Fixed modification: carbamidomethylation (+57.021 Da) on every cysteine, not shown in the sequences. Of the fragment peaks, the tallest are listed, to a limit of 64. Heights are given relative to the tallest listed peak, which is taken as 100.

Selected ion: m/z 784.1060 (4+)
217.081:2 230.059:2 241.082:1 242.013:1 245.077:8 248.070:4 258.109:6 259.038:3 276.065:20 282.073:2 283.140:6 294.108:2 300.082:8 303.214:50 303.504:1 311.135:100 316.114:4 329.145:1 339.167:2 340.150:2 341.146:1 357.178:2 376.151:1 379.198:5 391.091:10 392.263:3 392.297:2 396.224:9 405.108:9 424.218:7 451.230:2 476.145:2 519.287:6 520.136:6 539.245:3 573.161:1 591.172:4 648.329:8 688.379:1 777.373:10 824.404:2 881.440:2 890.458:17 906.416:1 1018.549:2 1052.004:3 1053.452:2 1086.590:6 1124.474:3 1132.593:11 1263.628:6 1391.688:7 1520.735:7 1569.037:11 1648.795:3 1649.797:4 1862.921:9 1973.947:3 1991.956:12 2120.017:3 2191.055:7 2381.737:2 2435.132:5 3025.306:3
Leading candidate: [Gln->pyro-Glu]-QAQIDCDEAQETLQEQMNKLEETDKR (firm, 99%)
Elemental formula: C126H205N37O52S2
Backbone bonds with an ion: 20 of 25
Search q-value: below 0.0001
Precursor neutral mass: 3132.395 Da
Peak assignments: y2 = 303.214, y4 = 519.287, y5 = 648.329, y6 = 777.373, y7 = 890.458, y8 = 1018.549, y9 = 1132.593, y10 = 1263.628, y11 = 1391.688, y12 = 1520.735, y13 = 1648.795, y14^2 = 881.440, y15 = 1862.921, y16 = 1991.956, y17 = 2120.017, y18 = 2191.055, y20 = 2435.132, b3 = 311.135, b4 = 424.218, b5 = 539.245, y16-18 = 1973.947, y17-17^2 = 1052.004, b3-17 = 294.108, a3 = 283.140, a4 = 396.224, int TD = 217.081, int DE = 245.077, int DC-28 = 248.070, int QE = 258.109, int DC = 276.065, int DEA = 316.114, int EAQ = 329.145, int QID = 357.178, int DCD = 391.091, int CDE = 405.108, int CDEA = 476.145, int DCDE = 520.136, y13 13C = 1649.797

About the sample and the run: Sample origin: Schistosoma mansoni. Sample details: material: esophageal fragment; time: adult, 45 days after mouse infection. The proteins underwent trypsin digestion.